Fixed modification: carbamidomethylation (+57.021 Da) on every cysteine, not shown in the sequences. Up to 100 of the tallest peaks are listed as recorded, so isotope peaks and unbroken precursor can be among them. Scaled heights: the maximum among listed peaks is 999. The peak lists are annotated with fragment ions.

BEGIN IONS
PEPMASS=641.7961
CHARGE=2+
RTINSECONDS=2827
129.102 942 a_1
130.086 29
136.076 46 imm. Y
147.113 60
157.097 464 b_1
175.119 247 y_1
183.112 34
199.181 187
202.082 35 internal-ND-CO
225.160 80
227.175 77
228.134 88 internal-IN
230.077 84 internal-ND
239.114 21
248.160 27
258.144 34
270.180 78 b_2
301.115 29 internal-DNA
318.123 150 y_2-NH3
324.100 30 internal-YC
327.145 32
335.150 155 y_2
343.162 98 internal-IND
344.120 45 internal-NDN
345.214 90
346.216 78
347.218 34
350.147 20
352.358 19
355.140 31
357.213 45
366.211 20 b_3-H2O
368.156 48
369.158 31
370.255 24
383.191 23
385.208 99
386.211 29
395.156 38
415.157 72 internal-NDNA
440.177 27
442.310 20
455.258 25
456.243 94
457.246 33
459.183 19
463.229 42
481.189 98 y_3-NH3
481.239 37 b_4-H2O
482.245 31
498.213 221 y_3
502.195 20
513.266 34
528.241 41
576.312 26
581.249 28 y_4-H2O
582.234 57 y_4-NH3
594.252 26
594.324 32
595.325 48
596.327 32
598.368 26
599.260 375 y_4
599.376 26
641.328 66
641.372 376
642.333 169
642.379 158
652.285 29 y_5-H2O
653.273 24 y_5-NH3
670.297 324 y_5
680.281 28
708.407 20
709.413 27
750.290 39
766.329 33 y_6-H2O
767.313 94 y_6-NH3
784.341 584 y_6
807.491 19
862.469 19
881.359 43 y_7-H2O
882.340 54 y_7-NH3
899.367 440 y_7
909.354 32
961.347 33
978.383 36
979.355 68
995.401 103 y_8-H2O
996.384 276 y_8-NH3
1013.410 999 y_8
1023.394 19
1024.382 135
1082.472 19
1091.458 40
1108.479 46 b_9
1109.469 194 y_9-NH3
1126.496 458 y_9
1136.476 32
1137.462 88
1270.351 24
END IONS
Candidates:
- (carb)-IINDNATYCR, 0.99
PTMs: carbamylation on the N-terminus | Theoretical neutral mass: 1281.5772 Da | Share of listed intensity explained: 69% | Cleavages seen: 9 of 9 | From protein: Nucleolar protein 56 (NOP56, O00567) | Taxon: Homo sapiens | Precursor neutral mass: 1281.578 Da | Residues whose order the peaks leave open: none

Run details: Sample organism: Homo sapiens. For digestion, trypsin was used. Fragmentation was carried out by HCD.